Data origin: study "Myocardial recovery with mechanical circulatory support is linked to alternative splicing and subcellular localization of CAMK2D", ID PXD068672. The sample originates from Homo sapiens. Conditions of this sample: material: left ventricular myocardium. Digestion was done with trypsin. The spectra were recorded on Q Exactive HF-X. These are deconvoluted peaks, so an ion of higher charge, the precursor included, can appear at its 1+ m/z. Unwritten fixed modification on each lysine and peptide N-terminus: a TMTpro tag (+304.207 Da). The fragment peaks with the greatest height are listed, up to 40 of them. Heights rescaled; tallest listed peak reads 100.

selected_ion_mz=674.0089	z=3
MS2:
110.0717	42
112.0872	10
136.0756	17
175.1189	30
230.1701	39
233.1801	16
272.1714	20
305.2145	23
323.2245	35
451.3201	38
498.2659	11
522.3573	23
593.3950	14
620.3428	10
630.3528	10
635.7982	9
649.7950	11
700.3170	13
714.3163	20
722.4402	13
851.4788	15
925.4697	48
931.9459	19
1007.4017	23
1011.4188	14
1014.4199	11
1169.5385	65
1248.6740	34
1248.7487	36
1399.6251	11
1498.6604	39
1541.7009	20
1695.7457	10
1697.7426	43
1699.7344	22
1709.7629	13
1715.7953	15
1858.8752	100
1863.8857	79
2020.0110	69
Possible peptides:
#1 GERYDEDEEAAK (99%)
Mods: only the fixed ones
Molecular formula: C73[13C]14H136N18[15N]4O32
Theoretical neutral mass: 2019.0042 Da
Error: +0.3 ppm
Backbone bonds with an ion: 6 of 11
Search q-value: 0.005
From protein: Glycogen [starch] synthase, muscle (GYS1, P13807)
Protein positions: 672-683
Protein's organism: Homo sapiens
Measured neutral mass: 2019.005 Da
Specificity: one end was not made by the enzyme
Peak assignments: 451.3201 is y1, 522.3573 is y2, 593.3950 is y3, 722.4402 is y4, 851.4788 is y5, 925.4697 is b5, 1169.5385 is b7, 649.7950 is b8^2, 714.3163 is b9^2, 1498.6604 is b10, 630.3528 is b3-NH3, 2020.0110 is precursor, 112.0872 is immonium R-NH3, 136.0756 is immonium Y, 305.2145 is tag ion